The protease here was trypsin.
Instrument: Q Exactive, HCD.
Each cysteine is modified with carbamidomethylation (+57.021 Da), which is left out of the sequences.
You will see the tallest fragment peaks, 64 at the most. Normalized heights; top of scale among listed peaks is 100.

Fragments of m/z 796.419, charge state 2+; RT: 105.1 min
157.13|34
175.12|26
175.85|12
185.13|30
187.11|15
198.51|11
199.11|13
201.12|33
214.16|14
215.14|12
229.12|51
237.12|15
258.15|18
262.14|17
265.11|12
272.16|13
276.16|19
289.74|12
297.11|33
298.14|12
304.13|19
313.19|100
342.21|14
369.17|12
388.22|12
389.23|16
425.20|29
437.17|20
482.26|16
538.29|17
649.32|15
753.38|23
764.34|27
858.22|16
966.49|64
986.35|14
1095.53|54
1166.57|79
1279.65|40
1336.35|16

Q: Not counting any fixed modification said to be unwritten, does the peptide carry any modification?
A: No modification to report.

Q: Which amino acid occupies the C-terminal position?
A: The residue is lysine (K).

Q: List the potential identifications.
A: ALQIAEGGVSQIYDK (99%)

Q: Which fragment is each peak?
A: b3 = 313.19; y11 = 1166.57; y9 = 966.49; y10 = 1095.53; y12 = 1279.65; a2 = 157.13; b2 = 185.13; y3 = 425.20; y6 = 753.38; y2 = 262.14; y4 = 538.29; y5-NH3 = 649.32; internal-VS = 187.11

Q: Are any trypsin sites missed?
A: It has none.

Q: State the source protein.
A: Flagellin (flaA, O67803), residues 74 to 88.

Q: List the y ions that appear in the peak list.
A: y2, y3, y4, y6, y9, y10, y11 and y12.